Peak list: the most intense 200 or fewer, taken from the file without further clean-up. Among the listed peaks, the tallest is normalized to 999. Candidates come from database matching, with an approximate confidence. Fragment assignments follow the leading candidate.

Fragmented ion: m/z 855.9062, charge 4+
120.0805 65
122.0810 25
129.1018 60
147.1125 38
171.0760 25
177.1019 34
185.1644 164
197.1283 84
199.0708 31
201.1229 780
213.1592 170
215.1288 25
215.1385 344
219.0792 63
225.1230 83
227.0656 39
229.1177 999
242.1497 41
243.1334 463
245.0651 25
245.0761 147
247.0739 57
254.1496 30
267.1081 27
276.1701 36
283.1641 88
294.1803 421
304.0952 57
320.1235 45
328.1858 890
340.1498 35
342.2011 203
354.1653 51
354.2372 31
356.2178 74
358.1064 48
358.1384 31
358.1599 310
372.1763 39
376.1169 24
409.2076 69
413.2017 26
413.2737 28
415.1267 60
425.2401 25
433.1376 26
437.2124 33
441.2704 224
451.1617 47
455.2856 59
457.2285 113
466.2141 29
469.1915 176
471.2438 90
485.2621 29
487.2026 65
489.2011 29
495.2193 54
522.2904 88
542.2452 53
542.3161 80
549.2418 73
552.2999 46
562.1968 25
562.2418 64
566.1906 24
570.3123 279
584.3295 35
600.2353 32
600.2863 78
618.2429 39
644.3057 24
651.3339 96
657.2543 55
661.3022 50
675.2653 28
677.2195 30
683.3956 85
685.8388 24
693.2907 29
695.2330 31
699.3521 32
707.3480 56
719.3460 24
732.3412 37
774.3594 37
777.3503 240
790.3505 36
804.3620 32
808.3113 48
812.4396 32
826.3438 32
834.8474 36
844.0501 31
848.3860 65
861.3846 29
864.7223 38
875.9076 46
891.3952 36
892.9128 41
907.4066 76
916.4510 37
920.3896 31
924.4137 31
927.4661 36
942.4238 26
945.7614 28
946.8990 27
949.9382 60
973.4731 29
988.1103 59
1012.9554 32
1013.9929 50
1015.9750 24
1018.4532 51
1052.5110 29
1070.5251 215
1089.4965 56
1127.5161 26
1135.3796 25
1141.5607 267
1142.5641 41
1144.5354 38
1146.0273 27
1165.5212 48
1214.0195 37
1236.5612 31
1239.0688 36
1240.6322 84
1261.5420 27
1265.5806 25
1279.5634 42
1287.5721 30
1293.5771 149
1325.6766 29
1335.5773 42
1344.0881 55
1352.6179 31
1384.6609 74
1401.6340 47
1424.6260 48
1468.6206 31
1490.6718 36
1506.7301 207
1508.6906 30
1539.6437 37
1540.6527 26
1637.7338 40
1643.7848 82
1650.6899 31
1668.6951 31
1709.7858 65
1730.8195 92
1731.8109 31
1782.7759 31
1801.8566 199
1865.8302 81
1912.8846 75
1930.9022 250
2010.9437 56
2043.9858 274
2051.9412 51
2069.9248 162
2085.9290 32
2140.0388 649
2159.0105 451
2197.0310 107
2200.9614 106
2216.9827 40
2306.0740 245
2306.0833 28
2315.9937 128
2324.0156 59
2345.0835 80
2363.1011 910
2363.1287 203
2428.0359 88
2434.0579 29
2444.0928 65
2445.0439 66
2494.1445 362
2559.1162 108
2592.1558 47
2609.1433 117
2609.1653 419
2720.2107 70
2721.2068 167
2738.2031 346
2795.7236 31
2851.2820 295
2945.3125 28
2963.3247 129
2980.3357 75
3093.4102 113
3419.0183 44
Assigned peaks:
120.0805	immonium F
129.1018	y1-H2O+
147.1125	y1+
185.1644	internal IV-CO
201.1229	a2+
213.1592	internal IV
215.1385	internal LE-CO
219.0792	internal DM-CO
225.1230	internal LE-H2O
227.0656	internal ED-H2O
229.1177	b2+
243.1334	internal LE
245.0761	internal ED
247.0739	internal DM
267.1081	internal HE
276.1701	y2-H2O+
294.1803	y2+
304.0952	internal DMG
320.1235	internal GFD
328.1858	b3+
340.1498	internal LED-H2O
342.2011	internal VLE
354.1653	internal ELE-H2O
356.2178	internal LEL
358.1064	internal EDM-H2O
358.1599	internal LED
372.1763	internal ELE
376.1169	internal EDM
409.2076	y3+
413.2737	a4+
433.1376	internal EDMG
437.2124	internal HEVA
441.2704	b4+
451.1617	internal DMGF
455.2856	internal IVLE
457.2285	y12+++
485.2621	internal LELE
487.2026	internal ELED
489.2011	internal LEDM
495.2193	internal HEID
522.2904	y4+
542.3161	a5+
549.2418	internal PGQHE
552.2999	b5-H2O+
570.3123	b5+
644.3057	y17+++
651.3339	y5+
683.3956	b6+
812.4396	b7+
892.9128	y16-NH3++
916.4510	y7+
927.4661	b8+
973.4731	y8+
1052.5110	y9-H2O+
1070.5251	y9+
1141.5607	y10+
1142.5641	y10+ isotope
1144.5354	y20-H2O++
1239.0688	y22-NH3++
1240.6322	y11+
1490.6718	y26++
1506.7301	y13+
1643.7848	y14+
1730.8195	y15+
1731.8109	y15+ isotope
1801.8566	y16+
1912.8846	y17-H2O+
1930.9022	y17+
2043.9858	y18+
2051.9412	b18+
2159.0105	y19+
2306.0740	y20+
2345.0835	y21-H2O+
2363.1011	y21+
2494.1445	y22+
2592.1558	y23-NH3+
2609.1653	y23+
2720.2107	y24-H2O+
2721.2068	y24-H2O+ isotope
2738.2031	y24+
2851.2820	y25+
2963.3247	y26-NH3+
2980.3357	y26+
3093.4102	y27+
Rank 1: DIVLELEDMGFDIEASHHEVAPGQHEIDFK
ID confidence: high
Share of listed intensity explained: 68%
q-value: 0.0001
Neutral mass: 3419.596 Da
Order not shown by the fragments: D1-I2, Q24-H25

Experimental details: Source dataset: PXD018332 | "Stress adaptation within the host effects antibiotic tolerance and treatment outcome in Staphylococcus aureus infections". The biological source of the sample is Staphylococcus aureus. Sample details: extract: insoluble protein fraction, trypsin digest. Digested with trypsin. These spectra were measured on Q Exactive.